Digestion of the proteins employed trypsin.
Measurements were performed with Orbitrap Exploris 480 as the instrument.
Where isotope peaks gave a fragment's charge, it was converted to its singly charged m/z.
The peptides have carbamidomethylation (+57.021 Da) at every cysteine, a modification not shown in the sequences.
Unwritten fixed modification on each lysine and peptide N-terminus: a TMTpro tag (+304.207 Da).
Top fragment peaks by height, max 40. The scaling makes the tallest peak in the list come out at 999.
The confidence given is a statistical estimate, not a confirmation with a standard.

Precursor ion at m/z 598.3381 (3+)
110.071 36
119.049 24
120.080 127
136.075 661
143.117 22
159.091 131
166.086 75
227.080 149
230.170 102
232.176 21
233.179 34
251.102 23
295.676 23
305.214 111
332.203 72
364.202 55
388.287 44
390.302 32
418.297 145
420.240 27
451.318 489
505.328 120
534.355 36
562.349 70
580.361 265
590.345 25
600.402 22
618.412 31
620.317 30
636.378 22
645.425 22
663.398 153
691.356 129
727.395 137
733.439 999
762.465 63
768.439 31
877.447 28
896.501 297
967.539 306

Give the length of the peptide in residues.
It contains 10 residues.

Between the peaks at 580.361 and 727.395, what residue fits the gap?
The gap equals 147.034 and corresponds to methionine (M) with oxidation, which has a residue mass of 147.035.

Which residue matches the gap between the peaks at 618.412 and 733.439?
Gap: 115.027 | Match: aspartate (D) | Residue mass: 115.027

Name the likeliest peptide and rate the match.
LSIDYAVM(ox)EK (99%)

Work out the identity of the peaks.
136.075 (imm Y), 305.214 (cleaved tag), 332.203 (y3-CH4SO(2+)), 364.202 (y3(2+)), 390.302 (a1), 418.297 (b1), 451.318 (y1), 505.328 (b2), 562.349 (y2-H2O), 580.361 (y2), 600.402 (b3-H2O), 618.412 (b3), 663.398 (y3-CH4SO), 727.395 (y3), 733.439 (b4), 762.465 (y4-CH4SO), 896.501 (b5), 967.539 (b6)

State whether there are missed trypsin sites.
No site was missed.

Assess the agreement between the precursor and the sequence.
From the calculated m/z, 598.3385, an error of -0.7 ppm follows.